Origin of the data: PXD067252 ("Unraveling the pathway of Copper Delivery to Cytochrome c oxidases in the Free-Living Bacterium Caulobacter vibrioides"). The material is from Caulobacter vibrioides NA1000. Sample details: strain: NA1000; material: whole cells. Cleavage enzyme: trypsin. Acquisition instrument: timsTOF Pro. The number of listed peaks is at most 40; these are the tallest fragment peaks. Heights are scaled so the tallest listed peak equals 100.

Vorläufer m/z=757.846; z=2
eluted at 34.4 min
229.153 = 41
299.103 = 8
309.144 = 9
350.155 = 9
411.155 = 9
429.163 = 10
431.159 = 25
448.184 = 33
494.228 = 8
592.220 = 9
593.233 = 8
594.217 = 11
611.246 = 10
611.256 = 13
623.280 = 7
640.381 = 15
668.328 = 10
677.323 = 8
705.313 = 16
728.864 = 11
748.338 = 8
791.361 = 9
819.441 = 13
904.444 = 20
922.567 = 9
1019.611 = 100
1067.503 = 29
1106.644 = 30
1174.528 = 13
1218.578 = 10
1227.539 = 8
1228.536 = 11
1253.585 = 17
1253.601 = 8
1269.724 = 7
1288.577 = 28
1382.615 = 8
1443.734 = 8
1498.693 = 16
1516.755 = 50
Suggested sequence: AKPSDEYIYWEN (prob. 90%)
Modified residues: none
Explained intensity: 29%
From protein: Arylsulfatase family protein (CCNA_01230, A0A0H3C7G1)
Location: 540-551
Neutral mass: 1513.677 Da
Fragment annotation:
mz,ion
429.163,int PSDE
431.159,y3-NH3
448.184,y3
593.233,y4-H2O
594.217,y4-NH3
611.246,y4
705.313,int PSDEYI
791.361,b7
904.444,b8
1067.503,b9
1253.585,b10
1382.615,b11